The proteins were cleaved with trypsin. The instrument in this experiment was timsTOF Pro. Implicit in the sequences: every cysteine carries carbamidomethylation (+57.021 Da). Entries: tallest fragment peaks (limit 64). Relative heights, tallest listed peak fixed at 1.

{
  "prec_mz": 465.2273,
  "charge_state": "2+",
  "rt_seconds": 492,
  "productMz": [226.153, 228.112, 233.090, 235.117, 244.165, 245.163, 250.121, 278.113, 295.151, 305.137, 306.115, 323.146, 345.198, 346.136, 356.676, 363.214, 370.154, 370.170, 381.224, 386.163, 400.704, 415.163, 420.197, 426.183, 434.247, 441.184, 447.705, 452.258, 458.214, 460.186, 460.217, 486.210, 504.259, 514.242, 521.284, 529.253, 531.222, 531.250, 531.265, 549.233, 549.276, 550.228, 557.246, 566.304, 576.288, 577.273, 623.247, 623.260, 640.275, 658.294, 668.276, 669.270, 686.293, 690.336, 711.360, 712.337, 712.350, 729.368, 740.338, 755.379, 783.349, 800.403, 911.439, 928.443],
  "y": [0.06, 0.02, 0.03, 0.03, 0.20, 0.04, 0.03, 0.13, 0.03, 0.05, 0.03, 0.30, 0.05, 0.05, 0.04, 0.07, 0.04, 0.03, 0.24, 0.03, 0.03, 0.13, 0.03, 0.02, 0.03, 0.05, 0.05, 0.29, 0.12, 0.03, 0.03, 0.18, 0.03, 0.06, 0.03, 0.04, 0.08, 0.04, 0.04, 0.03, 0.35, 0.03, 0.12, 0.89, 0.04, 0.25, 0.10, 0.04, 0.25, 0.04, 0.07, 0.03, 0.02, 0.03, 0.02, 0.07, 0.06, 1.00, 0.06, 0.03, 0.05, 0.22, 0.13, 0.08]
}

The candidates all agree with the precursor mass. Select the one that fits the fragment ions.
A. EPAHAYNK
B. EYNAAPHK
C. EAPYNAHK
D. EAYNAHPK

EAYNAHPK, labeled D.

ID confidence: 0.99
Peak labels: 729.368 y6, 566.304 y5, 549.276 y5-NH3, 323.146 int. NAH, 452.258 y4, 381.224 y3, 800.403 y7, 244.165 y2, 486.210 int. YNAH, 278.113 int. YN, 531.222 b5-H2O, 363.214 y3-H2O, 712.337 y6-NH3, 668.276 b6-H2O, 226.153 y2-H2O, 783.349 b7, 346.136 b3-H2O, 356.676 y6-NH3++, 658.294 a6, 400.704 y7++, 460.186 b4-H2O, 549.233 b5, 250.121 int. YN-CO, 420.197 int. NAHP, 235.117 int. HP, 669.270 b6-NH3, 686.293 b6